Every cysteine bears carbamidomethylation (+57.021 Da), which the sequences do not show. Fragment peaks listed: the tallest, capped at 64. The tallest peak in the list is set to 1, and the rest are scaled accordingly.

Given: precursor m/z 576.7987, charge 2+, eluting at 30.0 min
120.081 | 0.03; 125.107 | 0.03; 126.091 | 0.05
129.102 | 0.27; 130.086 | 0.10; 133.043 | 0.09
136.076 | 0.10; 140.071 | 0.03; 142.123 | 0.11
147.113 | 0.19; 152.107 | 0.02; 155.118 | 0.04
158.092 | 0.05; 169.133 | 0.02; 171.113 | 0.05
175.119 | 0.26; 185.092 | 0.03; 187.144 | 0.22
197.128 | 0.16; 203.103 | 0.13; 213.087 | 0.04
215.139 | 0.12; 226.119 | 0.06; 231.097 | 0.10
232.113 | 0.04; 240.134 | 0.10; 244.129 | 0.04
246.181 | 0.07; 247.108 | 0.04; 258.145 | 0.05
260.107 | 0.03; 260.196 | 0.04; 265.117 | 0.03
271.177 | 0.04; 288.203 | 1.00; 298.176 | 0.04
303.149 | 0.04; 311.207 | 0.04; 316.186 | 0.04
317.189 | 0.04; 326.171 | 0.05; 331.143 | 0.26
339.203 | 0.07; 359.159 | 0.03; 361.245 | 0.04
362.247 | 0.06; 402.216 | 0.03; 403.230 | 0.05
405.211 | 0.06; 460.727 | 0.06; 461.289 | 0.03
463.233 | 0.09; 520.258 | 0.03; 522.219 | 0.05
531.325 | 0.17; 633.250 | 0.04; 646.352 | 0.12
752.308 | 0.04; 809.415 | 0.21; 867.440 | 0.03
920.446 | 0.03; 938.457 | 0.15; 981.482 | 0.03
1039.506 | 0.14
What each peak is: y1 (175.119), y2 (288.203), y3 (403.230), y4 (531.325), y5 (646.352), y6 (809.415), y6++ (405.211), y7 (938.457), y8 (1039.506), y8++ (520.258), b2 (215.139), y1-NH3 (158.092), y2-NH3 (271.177), y7-H2O (920.446), y7-H2O++ (460.727), b2-H2O (197.128), b3-H2O (326.171), a2 (187.144), a3 (316.186), int. TE-CO (203.103), int. TE-H2O (213.087), int. TE (231.097), int. DK (244.129), int. DKD (359.159), int. YDKD (522.219), Imm-Y (136.076)
Potential peptides:
- ITEYDKDIR (prob. 99%)
Protein match: Carboxylesterase family protein (TDE_0521, Q73QC2)
Protein's organism: Treponema denticola
Observed mass: 1151.583 Da
Order taken from the database: none

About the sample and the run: Biological source: Treponema denticola ATCC 35405. Sample conditions: strain: ATCC 35405. Proteolytic enzyme: trypsin. Analysis was carried out on Q Exactive.